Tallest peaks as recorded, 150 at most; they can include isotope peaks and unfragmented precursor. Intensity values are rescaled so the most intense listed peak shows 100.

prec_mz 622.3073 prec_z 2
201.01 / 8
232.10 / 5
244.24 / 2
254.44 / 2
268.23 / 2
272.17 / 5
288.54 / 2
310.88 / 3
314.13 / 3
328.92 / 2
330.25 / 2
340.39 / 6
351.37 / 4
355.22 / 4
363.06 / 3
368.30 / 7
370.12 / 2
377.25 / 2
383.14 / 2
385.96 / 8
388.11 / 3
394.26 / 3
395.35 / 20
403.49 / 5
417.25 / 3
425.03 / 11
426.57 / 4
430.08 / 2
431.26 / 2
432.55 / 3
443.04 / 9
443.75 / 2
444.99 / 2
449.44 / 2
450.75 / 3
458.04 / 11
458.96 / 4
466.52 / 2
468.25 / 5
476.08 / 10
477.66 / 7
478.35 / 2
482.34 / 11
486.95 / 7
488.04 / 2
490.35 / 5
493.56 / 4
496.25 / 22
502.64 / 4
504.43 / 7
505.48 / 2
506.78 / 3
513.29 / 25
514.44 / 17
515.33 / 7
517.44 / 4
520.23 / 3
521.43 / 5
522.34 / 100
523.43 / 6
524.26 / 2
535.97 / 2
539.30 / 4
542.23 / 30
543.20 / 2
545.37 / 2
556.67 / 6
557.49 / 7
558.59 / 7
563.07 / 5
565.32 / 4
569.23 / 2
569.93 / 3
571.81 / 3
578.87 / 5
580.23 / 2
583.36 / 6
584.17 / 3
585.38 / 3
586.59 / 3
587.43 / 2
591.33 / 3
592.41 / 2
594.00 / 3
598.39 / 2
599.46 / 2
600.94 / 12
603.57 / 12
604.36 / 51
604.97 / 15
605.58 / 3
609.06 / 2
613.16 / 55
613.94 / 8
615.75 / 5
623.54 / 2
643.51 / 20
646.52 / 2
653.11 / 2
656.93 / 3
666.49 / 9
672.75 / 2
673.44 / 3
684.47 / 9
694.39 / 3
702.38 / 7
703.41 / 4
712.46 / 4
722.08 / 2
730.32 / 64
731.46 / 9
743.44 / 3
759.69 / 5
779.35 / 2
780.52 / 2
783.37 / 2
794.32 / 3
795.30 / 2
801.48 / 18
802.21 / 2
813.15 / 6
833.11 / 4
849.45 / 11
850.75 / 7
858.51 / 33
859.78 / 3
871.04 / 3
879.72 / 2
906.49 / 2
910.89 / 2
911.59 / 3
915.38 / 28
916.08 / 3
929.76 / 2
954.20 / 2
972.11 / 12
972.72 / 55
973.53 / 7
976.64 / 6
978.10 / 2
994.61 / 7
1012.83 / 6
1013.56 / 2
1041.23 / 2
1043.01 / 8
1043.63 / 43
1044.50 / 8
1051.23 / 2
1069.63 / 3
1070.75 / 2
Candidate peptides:
  SIAGGGASTFYGR (99%)
Chemical formula: C54H82N16O18 | Calculated monoisotopic mass: 1242.5993 Da | Mass error: +0.6 ppm | Share of listed intensity explained: 50% | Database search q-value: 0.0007
Ion assignments: 522.34 = y11++; 730.32 = y6; 972.72 = y10; 613.16 = prec-H2O++; 1043.63 = y11; 858.51 = y8; 542.23 = y4; 915.38 = y9; 496.25 = b7-H2O; 643.51 = y5; 395.35 = y3; 801.48 = y7; 849.45 = b10; 731.46 = y6 M+1; 684.47 = b9-H2O; 1044.50 = y11 M+1; 368.30 = b5-H2O; 973.53 = y10 M+1; 994.61 = b11-H2O; 702.38 = b9; 583.36 = b8-H2O; 272.17 = b3; 703.41 = b9 M+1; 712.46 = y6-H2O; 1069.63 = b12; 1070.75 = b12 M+1; 543.20 = y4 M+1; 244.24 = a3

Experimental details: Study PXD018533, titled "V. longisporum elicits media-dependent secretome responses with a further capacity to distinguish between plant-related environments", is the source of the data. Organism of origin: Verticillium longisporum. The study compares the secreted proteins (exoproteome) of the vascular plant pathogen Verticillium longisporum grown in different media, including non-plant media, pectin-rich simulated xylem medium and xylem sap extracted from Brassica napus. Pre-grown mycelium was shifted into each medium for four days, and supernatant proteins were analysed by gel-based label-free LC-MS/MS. Recorded for this sample: strain: Vl43; material: culture supernatant (exoproteome); medium: simulated xylem medium; time: 4 days in test medium after 4 days pre-culture. The sample was digested using trypsin. Tandem mass spectra were obtained on LTQ Orbitrap Velos by means of CID fragmentation. Fragment m/z values are accurate only to about 0.5.